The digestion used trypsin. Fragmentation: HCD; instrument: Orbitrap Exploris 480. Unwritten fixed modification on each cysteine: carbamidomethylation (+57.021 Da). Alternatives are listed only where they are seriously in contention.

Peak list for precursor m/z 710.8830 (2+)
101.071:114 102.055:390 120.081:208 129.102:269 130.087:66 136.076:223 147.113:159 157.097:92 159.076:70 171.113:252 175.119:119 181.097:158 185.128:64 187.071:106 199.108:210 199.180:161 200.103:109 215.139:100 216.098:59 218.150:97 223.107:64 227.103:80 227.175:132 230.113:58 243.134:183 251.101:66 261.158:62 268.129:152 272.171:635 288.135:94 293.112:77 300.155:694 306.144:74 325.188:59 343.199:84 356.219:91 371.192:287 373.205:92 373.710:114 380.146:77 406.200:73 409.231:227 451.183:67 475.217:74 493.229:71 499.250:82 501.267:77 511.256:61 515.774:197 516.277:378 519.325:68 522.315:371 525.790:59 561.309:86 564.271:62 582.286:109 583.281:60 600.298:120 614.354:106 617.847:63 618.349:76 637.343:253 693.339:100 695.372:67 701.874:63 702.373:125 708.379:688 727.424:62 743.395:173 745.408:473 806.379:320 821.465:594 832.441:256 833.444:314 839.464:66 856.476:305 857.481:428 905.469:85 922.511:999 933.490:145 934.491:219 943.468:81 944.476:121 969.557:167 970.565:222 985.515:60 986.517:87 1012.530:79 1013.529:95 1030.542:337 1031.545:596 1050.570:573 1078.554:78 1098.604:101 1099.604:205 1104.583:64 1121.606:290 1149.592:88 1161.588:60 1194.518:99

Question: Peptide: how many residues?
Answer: The peptide is 13 residues long.

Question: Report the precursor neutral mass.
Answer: Taking the proton mass 1.00728 off the m/z and then multiplying by 2 gives 1419.751 Da.

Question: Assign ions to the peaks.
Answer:
101.07  immonium Q
159.08  a2
175.12  y1
187.07  b2
272.17  y2
300.16  b3
343.20  a4
371.19  b4
409.23  y3
499.25  b5
522.32  y4
525.79  y9++
561.31  y10++
582.29  b6-H2O
600.30  b6
617.85  y11++
618.35  y11++ isotope
637.34  y5
695.37  b7-H2O
701.87  precursor-H2O++
702.37  precursor-NH3++
708.38  y6
821.47  y7
922.51  y8
1012.53  b10
1013.53  b10 isotope
1050.57  y9
1104.58  y10-NH3
1121.61  y10
1149.59  b11

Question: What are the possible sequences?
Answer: ADLAQTLADLHPR
P(correct): 99%
Probably co-isolated: VGDTKIELLEPTSPESTIAK (3+), giving y1 147.11, b2 157.10, y2 218.15, b5 501.27, b6 614.35, b7 743.40, y7 745.41, y8 832.44, b8 856.48, y9 933.49, b9 969.56, y10 1030.54, b10 1098.60